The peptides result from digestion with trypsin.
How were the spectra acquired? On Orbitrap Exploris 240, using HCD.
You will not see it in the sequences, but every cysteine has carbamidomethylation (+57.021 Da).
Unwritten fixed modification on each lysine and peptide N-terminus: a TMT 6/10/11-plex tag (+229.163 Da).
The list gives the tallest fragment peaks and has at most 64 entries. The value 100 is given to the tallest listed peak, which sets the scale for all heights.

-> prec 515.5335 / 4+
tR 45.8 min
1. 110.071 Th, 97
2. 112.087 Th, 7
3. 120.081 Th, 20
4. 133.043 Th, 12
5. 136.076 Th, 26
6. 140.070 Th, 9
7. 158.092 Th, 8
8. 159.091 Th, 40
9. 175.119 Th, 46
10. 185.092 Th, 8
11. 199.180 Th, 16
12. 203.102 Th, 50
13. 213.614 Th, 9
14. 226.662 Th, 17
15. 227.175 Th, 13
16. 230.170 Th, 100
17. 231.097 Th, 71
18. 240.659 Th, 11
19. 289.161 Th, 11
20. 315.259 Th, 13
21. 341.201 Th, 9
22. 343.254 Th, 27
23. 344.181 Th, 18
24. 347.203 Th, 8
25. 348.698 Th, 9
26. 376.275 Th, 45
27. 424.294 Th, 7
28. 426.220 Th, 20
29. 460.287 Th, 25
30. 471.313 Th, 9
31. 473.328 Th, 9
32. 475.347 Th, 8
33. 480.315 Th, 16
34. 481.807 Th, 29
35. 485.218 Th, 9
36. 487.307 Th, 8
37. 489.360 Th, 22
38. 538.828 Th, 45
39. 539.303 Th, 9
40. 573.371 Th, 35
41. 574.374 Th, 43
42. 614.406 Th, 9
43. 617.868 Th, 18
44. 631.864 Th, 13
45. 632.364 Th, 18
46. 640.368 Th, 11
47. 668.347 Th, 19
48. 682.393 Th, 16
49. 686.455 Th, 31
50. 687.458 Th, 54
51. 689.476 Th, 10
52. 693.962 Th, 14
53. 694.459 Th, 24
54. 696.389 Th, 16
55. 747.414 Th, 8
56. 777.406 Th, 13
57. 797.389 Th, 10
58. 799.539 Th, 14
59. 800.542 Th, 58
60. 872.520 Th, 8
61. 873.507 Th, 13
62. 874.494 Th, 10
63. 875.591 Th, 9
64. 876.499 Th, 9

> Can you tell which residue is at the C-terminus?
It is arginine (R).

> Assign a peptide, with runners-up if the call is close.
FIKDNWEELHNR (0.98)

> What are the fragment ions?
- 230.170: whole tag
- 110.071: immonium H
- 175.119: y(1)
- 538.828: b(5)++
- 159.091: immonium W
- 481.807: b(4)++
- 426.220: y(3)
- 120.081: immonium F
- 668.347: y(5)
- 632.364: b(6)++ iso1
- 696.389: b(7)++
- 631.864: b(6)++
- 289.161: y(2)
- 797.389: y(6)
- 213.614: y(3)++
- 539.303: y(4)
- 158.092: y(1)-NH3
- 112.087: immonium R-NH3
- 424.294: b(3)++

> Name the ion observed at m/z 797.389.
The peak at m/z 797.389 comes from y(6), that is, the last 6 residues (EELHNR), charge 1+.

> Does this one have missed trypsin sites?
The chain stayed uncut after K3, which makes 1.

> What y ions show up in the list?
y1, y2, y3, y4, y5 and y6.